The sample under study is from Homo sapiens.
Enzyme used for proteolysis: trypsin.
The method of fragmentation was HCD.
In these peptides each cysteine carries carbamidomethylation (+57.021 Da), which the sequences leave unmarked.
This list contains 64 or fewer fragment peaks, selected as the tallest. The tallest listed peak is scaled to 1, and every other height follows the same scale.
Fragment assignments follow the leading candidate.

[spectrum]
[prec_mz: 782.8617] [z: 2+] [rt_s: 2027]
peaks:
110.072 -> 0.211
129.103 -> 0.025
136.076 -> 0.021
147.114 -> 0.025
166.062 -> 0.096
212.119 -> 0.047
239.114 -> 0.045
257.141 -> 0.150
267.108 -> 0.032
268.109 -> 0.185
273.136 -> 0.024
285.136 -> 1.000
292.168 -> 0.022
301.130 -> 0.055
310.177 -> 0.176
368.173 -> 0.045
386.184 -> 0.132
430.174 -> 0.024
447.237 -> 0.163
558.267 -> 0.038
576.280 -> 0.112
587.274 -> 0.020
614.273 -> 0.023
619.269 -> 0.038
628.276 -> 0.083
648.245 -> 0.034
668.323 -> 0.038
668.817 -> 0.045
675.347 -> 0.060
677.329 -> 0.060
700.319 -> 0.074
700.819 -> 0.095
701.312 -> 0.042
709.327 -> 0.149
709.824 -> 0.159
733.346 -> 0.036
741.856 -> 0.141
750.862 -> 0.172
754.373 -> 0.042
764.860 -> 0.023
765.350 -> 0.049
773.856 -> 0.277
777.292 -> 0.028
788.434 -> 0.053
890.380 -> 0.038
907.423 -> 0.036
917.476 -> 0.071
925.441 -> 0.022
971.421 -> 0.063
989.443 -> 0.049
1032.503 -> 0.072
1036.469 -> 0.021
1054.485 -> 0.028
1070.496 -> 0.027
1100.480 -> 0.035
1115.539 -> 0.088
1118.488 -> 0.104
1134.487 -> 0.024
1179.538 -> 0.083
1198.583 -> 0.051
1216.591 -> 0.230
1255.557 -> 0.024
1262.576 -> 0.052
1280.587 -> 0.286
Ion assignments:
| m/z | ion |
|---|---|
| 147.114 | y1 +K |
| 310.177 | y2 +Y |
| 447.237 | y3 +H |
| 576.280 | y4 +E |
| 675.347 | y5 +V |
| 788.434 | y6 +L |
| 917.476 | y7 +E |
| 1032.503 | y8 +D |
| 1179.538 | y9 +M[+15.9949] |
| 1280.587 | y10 +T |
| 709.327 | y11++ +H |
| 285.136 | b2 +FH |
| 386.184 | b3 +T |
| 648.245 | b5 +M[+15.9949]D |
| 777.292 | b6 +E |
| 890.380 | b7 +L |
| 989.443 | b8 +V |
| 1118.488 | b9 +E |
| 628.276 | b10++ +H |
| 129.103 | y1-H2O |
| 292.168 | y2-H2O |
| 558.267 | y4-H2O |
| 1115.539 | y9-CH4SO |
| 1216.591 | y10-CH4SO |
| 1262.576 | y10-H2O |
| 677.329 | y11-CH4SO++ |
| 700.319 | y11-H2O++ |
| 700.819 | y11-NH3++ |
| 368.173 | b3-H2O |
| 925.441 | b8-CH4SO |
| 1054.485 | b9-CH4SO |
| 1100.480 | b9-H2O |
| 619.269 | b10-H2O++ |
| 257.141 | a2 |
| 750.862 | p-CH4SO++ |
| 773.856 | p-H2O++ |
| 239.114 | int HT |
| 267.108 | int EH |
| 273.136 | int HY-CO |
| 301.130 | int HY |
| 430.174 | int EHY |
| 110.072 | immonium H |
| 136.076 | immonium Y |
| 709.824 | y11++ M+1 |
ID: FHTM[+15.9949]DELVEHYK
Confidence: 0.99
PTMs: oxidation on M4
Mass error: +3.9 ppm
Explained intensity: 82%
Backbone bonds with an ion: 11 of 11
Source protein: Cytoplasmic protein NCK2 (NCK2, O43639)
Precursor neutral mass: 1563.709 Da